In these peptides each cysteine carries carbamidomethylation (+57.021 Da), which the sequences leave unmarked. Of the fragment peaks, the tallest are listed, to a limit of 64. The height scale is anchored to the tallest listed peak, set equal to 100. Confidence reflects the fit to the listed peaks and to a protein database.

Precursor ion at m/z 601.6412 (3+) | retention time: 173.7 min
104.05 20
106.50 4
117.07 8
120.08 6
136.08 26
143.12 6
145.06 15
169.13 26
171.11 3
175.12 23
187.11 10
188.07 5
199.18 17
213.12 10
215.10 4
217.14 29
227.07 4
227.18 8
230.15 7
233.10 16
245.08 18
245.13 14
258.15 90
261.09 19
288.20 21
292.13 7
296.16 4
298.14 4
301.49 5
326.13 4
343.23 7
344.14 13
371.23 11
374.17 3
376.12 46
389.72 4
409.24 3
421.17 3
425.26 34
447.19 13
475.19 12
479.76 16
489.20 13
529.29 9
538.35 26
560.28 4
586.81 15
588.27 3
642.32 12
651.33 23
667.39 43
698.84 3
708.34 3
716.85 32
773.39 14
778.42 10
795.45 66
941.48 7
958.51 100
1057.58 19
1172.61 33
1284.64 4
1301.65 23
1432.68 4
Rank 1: SGLLMEDVYQELHLR
Confidence: firm, 99%
Modified residues: none; Chemical formula: C79H127N21O25S; Calculated monoisotopic mass: 1801.9033 Da; Mass error: -0.8 ppm; Intensity explained: 91%; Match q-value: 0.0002; Protein match: Fatty acid synthase (FASN, P12276); Position in protein: 986-1000; Organism: Gallus gallus; Precursor neutral mass: 1801.902 Da
Peak annotations:
104.05 20 immonium M
106.50 4 ?
117.07 8 a2
120.08 6 ?
136.08 26 immonium Y
143.12 6 internal GL-CO
145.06 15 b2
169.13 26 ?
171.11 3 internal GL
175.12 23 y1
187.11 10 internal DV-CO
188.07 5 ?
199.18 17 internal LL-CO
213.12 10 ?
215.10 4 internal DV
217.14 29 internal LM-CO
227.07 4 internal ED-H2O
227.18 8 internal LL
230.15 7 a3
233.10 16 internal ME-CO
245.08 18 internal ED
245.13 14 internal LM
258.15 90 b3
261.09 19 internal ME
288.20 21 y2
292.13 7 internal YQ
296.16 4 ?
298.14 4 ?
301.49 5 ?
326.13 4 internal EDV-H2O
343.23 7 a4
344.14 13 internal EDV
371.23 11 b4
374.17 3 internal LME
376.12 46 internal MED
389.72 4 y6-NH3++
409.24 3 ?
421.17 3 internal YQE
425.26 34 y3
447.19 13 ?
475.19 12 internal MEDV
479.76 16 y7++
489.20 13 internal LMED
529.29 9 y8++
538.35 26 y4
560.28 4 ?
586.81 15 y9++
588.27 3 ?
642.32 12 y10-H2O++
651.33 23 y10++
667.39 43 y5
698.84 3 ?
708.34 3 y11-NH3++
716.85 32 y11++
773.39 14 y12++
778.42 10 y6-NH3
795.45 66 y6
941.48 7 y7-NH3
958.51 100 y7
1057.58 19 y8
1172.61 33 y9
1284.64 4 ?
1301.65 23 y10
1432.68 4 y11

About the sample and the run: Recorded for this sample: organism: Gallus gallus; fraction: high-pH fraction 7. Digestion protease: trypsin. Fragmentation by HCD; spectra measured on Q Exactive.